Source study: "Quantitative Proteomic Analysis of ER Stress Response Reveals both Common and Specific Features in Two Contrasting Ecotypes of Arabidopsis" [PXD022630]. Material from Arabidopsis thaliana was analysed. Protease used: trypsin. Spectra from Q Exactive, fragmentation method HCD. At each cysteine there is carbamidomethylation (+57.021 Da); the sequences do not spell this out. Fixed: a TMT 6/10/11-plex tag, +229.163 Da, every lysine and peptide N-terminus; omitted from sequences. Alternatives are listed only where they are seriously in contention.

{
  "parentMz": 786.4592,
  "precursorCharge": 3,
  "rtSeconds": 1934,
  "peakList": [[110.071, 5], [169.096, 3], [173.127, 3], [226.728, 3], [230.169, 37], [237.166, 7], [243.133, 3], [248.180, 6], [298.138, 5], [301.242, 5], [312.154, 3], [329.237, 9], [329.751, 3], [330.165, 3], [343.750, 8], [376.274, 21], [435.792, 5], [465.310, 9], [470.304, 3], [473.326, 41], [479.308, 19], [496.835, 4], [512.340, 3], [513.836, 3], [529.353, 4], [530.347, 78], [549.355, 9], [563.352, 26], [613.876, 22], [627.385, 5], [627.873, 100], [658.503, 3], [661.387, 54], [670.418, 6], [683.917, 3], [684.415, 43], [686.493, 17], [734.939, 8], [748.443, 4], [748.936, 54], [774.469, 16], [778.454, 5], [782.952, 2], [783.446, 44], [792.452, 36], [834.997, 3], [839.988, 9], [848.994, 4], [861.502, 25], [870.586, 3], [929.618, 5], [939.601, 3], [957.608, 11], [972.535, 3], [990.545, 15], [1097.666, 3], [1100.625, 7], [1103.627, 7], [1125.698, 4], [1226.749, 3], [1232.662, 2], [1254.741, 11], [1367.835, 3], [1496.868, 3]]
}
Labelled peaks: 169.096: PA internal | 230.169: whole tag | 237.166: y2++ | 243.133: EL internal | 298.138: PAE internal | 301.242: a1 | 312.154: LES-H2O internal | 329.237: b1 | 330.165: LES internal | 343.750: b2++ | 376.274: y1 | 435.792: b4++ | 470.304: b5-H2O++ | 473.326: y2 | 479.308: b5++ | 512.340: y3-H2O | 530.347: y3 | 563.352: b7++ | 627.873: b8++ | 658.503: a2 | 661.387: y4 | 684.415: b9++ | 686.493: b2 | 748.936: b10++ | 774.469: y5 | 783.446: b11-H2O++ | 792.452: b11++ | 839.988: b12-H2O++ | 848.994: b12++ | 861.502: y6 | 929.618: a5 | 939.601: b5-H2O | 957.608: b5 | 972.535: y7-H2O | 990.545: y7 | 1103.627: y8 | 1125.698: b7 | 1226.749: a8 | 1232.662: y9 | 1254.741: b8 | 1367.835: b9 | 1496.868: b10
Shortlist:
1) VKPSSPAELESLMGPK - confident
Modifications: only the fixed ones; Chemical formula: C97[13C]12H184N21[15N]3O30S; Error: -3.7 ppm; Intensity explained: 86%; Bonds covered: 13 of 15; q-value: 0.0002